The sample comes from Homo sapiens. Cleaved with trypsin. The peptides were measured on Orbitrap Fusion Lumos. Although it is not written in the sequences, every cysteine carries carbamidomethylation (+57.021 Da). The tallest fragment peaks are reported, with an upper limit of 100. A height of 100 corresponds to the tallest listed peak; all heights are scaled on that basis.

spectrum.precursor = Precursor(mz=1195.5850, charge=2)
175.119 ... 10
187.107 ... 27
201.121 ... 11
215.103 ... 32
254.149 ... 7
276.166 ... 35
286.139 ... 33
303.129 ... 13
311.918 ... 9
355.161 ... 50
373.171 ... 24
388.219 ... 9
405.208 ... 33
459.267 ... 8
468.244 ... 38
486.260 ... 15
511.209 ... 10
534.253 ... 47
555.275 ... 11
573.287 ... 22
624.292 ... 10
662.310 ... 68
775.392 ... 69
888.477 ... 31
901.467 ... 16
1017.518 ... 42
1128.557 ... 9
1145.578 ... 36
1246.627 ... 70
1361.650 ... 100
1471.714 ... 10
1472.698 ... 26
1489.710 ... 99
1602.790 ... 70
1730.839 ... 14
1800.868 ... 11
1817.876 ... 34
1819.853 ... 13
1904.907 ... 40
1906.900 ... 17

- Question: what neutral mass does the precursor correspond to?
  It comes to 2389.155 Da, via (m/z − 1.00728) × 2.

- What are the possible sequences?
  DVASLSSQLQDTQELLQEETR [very high]

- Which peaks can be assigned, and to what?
  175.119 y1, 187.107 a2, 215.103 b2, 276.166 y2, 286.139 b3, 303.129 internal-SSQ, 355.161 b4-H2O, 373.171 b4, 405.208 y3, 468.244 b5-H2O, 534.253 y4, 555.275 b6-H2O, 573.287 b6, 662.310 y5, 775.392 y6, 888.477 y7, 901.467 b9, 1017.518 y8, 1128.557 y9-NH3, 1145.578 y9, 1246.627 y10, 1361.650 y11, 1489.710 y12, 1602.790 y13, 1730.839 y14, 1800.868 y15-NH3, 1817.876 y15, 1904.907 y16

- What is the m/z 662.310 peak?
  Ion: y5. m/z: 662.310. Corresponds to the last 5 residues (QEETR), charge 1+.

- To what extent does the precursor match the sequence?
  Theoretical m/z = 1195.5877, thus error = -2.3 ppm.

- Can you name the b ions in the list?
  b2, b3, b4, b6 and b9.

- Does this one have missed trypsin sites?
  It has none.